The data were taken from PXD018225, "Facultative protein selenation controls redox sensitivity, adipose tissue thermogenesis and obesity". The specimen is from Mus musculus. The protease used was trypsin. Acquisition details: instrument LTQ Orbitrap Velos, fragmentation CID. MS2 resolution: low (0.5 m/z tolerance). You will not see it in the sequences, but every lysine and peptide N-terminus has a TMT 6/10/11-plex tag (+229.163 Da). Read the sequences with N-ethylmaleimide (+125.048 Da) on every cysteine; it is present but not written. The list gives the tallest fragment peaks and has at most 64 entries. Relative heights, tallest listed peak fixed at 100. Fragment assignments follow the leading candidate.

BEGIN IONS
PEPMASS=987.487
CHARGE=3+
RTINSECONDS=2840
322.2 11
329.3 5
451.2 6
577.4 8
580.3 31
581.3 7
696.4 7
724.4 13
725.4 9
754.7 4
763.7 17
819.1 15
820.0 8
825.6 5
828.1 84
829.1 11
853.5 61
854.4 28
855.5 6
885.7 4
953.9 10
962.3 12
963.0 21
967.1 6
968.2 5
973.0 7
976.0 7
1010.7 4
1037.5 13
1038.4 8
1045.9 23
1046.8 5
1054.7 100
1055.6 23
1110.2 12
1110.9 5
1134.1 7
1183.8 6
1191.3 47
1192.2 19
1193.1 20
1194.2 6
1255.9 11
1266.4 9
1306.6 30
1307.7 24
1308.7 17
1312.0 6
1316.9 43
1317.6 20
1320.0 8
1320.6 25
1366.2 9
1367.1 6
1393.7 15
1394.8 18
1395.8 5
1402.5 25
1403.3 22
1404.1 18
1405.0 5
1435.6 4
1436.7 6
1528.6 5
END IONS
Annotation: y2+ = 322.2; b1+ = 329.3; y3+ = 451.2; b3+ = 577.4; y4+ = 580.3; y4+ 13C = 581.3; a4+ = 696.4; b4+ = 724.4; y11++ = 763.7; y12-H2O++ = 819.1; y12++ = 828.1; b5+ = 853.5; y13++ = 885.7; y15-NH3++ or y15-H2O++ = 953.9; y15++ = 962.3; b7+ = 1037.5; b7+ 13C = 1038.4; y17++ = 1054.7; y18-H2O++ = 1110.2; b18++ = 1191.3; b19++ = 1255.9; y20++ = 1266.4; b10+ = 1306.6; b10+ 13C = 1307.7; y21++ = 1316.9; b20++ = 1320.0; b21++ or y10-H2O+ = 1393.7; b11+ = 1435.6
Putative IDs:
- VTFFEPSPGDENGTSNKDEEFR, probability 99%
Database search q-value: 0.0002; Source protein: Double-stranded RNA-binding protein Staufen homolog 1 (Stau1, Q9Z108); Location: 293-314; Precursor neutral mass: 2959.439 Da